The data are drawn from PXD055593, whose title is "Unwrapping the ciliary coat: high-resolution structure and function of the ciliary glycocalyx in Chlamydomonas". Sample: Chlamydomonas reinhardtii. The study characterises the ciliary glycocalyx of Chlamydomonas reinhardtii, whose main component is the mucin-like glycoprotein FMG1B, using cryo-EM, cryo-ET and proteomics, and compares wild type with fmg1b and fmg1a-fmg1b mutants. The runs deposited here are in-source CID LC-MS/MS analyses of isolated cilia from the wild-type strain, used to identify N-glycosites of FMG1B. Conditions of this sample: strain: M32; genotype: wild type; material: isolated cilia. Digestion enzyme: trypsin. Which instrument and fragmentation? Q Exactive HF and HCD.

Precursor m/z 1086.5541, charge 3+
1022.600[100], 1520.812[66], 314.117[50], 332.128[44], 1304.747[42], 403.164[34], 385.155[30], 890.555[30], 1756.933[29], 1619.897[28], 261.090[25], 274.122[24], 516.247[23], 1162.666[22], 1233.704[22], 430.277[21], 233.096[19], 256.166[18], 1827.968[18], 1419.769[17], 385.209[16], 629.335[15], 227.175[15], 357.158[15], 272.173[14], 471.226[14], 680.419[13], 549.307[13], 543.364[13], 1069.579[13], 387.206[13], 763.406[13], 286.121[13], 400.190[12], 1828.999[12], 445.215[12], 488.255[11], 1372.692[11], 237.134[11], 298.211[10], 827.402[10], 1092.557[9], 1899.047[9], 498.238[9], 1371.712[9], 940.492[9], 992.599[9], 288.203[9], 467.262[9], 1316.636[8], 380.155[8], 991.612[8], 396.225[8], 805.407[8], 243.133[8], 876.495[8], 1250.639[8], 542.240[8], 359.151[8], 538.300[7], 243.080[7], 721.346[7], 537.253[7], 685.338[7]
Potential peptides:
- EMAALLMAEGGPGMAAHVTDAAGNTPLHLAALR: 99%
Modified residues: none
Molecular formula: C139H229N41O43S3
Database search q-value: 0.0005
Protein: Flagellar associated protein (CHLRE_14g614850v5, A0A2K3CXH6)
Residues: 305-337
Residues whose order the peaks leave open: E1-M2, M7-G11, P12-M14, G23-N24, P26-L27, L32-R33
Peaks accounted for:
227.175  int(LL)
233.096  a2+
237.134  int(HV)
243.080  b2-H2O+
256.166  int(AAL)
261.090  b2+
274.122  int(MAA)
286.121  int(PGM)
288.203  y2+
298.211  int(ALL)
314.117  b3-H2O+
332.128  b3+
357.158  int(PGMA)
385.155  b4-H2O+
387.206  int(MAAL)
403.164  b4+
430.277  y4+
445.215  int(LMAE)
488.255  a5+
498.238  b5-H2O+
516.247  b5+
543.364  y5+
629.335  b6+
680.419  y6+
890.555  y8+
991.612  y9+
1092.557  y22++
1162.666  y11+
1233.704  y12+
1304.747  y13+
1371.712  y28++
1419.769  y14+
1520.812  y15+
1619.897  y16+
1756.933  y17+
1827.968  y18+
1899.047  y19+